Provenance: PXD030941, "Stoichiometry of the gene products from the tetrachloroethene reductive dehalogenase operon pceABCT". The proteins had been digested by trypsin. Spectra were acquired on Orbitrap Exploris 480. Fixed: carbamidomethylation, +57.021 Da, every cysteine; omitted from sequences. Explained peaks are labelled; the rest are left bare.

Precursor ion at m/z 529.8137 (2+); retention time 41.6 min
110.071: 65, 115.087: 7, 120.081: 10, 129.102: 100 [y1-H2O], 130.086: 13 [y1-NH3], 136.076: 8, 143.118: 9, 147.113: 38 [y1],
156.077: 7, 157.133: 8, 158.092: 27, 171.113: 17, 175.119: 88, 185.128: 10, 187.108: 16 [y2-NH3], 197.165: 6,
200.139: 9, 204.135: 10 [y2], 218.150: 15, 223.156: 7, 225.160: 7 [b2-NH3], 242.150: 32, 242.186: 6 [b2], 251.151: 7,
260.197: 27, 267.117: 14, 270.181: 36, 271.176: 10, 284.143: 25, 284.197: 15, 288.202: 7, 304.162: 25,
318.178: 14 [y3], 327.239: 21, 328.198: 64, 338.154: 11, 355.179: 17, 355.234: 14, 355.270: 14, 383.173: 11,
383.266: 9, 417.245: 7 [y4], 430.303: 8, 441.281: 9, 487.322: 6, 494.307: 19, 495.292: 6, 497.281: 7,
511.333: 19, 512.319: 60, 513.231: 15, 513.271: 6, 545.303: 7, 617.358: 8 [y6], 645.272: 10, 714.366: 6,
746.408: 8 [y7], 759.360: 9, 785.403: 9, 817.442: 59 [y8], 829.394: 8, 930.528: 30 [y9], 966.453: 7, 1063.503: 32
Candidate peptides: {"KLAESLVNGK": "high, 99%"}
Chemical formula: C46H83N13O15; Precursor mass error: -0.3 ppm; Matched intensity: 26%; Observed mass: 1057.613 Da